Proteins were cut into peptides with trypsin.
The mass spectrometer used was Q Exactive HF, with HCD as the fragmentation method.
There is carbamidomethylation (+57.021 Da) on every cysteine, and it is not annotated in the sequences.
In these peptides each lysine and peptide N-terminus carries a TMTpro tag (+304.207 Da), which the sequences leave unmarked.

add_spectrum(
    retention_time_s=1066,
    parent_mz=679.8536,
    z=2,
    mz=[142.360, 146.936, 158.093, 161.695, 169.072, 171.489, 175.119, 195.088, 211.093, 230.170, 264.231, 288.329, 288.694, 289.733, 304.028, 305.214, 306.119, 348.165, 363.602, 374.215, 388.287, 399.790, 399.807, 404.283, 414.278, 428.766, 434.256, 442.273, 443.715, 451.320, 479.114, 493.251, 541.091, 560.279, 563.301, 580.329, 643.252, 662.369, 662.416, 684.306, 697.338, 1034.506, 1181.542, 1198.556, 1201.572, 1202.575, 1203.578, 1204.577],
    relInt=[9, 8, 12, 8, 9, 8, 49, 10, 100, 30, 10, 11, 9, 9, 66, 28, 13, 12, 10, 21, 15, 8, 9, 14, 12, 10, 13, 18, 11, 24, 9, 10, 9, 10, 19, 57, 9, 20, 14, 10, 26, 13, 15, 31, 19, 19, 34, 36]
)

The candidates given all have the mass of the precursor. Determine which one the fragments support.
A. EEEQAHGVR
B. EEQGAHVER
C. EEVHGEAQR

C - EEVHGEAQR.

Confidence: confident, 99%
Ion assignments: 158.09 y1-NH3+; 175.12 y1+; 305.21 tag ion; 374.22 y3+; 434.26 b1+; 493.25 b6++; 560.28 y5+; 563.30 b2+; 662.37 b3+; 697.34 y6+